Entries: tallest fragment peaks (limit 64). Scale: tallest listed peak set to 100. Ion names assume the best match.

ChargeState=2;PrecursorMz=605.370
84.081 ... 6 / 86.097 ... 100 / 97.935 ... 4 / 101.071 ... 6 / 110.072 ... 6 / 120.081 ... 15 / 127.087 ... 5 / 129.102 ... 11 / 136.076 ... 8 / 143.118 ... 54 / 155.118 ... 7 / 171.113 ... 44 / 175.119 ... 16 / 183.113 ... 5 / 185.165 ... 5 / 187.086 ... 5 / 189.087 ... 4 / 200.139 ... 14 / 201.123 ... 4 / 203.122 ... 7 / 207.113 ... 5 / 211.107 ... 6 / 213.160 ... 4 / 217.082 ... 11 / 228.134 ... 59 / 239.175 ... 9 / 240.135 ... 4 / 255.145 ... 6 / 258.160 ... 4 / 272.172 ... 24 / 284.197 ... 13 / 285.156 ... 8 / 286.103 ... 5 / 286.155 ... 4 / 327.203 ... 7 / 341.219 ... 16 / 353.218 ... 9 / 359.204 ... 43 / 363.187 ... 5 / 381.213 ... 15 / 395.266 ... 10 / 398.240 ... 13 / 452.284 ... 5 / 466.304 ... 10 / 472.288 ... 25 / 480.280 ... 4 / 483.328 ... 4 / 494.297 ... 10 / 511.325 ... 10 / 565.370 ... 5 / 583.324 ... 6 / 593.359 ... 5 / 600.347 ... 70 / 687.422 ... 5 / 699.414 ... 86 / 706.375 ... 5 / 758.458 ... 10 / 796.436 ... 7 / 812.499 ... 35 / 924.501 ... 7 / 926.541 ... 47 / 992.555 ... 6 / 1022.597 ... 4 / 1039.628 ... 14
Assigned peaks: y1 at 175.119, y2 at 272.172, y3 at 359.204, y4 at 472.288, y5 at 600.347, y6 at 699.414, y7 at 812.499, y8 at 926.541, y9 at 1039.628, b2 at 171.113, b3 at 284.197, b4 at 398.240, b5 at 511.325, y2-NH3 at 255.145, y5-NH3 at 583.324, y9-NH3 at 1022.597, b4-NH3 at 381.213, b5-NH3 at 494.297, a2 at 143.118, a5 at 483.328, internal IS-H2O at 183.113, internal LV-CO at 185.165, internal LN-CO at 200.139, internal IS at 201.123, internal LV at 213.160, internal LN at 228.134, internal NLV at 327.203, internal ILN at 341.219, immonium L/I at 86.097, immonium Q at 101.071
Peptide candidates: {"GILNLVQISPR": 0.99}
Modified residues: none | Elemental formula: C54H96N16O15 | Theoretical neutral mass: 1208.7241 Da | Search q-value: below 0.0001 | Taxon: Nematostella vectensis | Observed mass: 1208.725 Da

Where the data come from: Sample species: Nematostella vectensis. Protease: trypsin. Mass spectrometer: Q Exactive. Fragmentation method: HCD.